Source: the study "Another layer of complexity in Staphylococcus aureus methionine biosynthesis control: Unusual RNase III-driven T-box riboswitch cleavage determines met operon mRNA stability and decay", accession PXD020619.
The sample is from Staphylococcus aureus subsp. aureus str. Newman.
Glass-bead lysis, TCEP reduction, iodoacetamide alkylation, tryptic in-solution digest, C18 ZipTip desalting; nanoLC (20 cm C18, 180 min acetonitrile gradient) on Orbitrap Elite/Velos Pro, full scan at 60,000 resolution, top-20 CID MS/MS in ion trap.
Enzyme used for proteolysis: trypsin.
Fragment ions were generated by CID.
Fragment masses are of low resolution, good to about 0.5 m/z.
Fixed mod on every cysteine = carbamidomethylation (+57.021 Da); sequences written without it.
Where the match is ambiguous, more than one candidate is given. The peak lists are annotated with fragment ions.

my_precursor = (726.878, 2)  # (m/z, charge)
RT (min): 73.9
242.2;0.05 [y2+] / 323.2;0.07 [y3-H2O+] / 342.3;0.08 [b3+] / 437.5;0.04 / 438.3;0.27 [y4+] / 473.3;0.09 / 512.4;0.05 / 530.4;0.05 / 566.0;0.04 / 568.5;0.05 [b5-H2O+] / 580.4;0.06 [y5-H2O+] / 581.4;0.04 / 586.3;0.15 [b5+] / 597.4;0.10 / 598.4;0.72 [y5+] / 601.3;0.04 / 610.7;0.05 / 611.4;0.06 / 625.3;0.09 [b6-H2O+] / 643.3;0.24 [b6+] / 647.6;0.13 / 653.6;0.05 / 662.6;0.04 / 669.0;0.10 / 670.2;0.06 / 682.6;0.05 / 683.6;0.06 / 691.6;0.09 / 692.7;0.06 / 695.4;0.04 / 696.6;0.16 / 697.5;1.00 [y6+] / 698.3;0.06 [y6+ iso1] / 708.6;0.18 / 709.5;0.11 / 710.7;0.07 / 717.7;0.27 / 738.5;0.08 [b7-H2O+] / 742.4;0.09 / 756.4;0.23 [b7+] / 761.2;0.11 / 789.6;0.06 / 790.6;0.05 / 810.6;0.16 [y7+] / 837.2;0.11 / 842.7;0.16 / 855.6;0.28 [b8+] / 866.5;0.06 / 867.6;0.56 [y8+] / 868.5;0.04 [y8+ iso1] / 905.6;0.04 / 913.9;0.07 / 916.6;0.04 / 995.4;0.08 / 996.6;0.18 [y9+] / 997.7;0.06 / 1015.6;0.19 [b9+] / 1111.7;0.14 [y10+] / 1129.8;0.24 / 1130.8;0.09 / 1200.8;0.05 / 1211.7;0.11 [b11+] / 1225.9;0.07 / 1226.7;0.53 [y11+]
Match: IIDDEGIVCPVSK(+8)
Confidence: 0.99
Other contenders: nothing close
Modifications: a heavy SILAC label on K13
Elemental formula: C56[13C]6H105N13[15N]2O22S
Calculated mass: 1451.7421 Da
Matched intensity: 61%
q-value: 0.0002
Species: Staphylococcus aureus
Observed mass: 1451.741 Da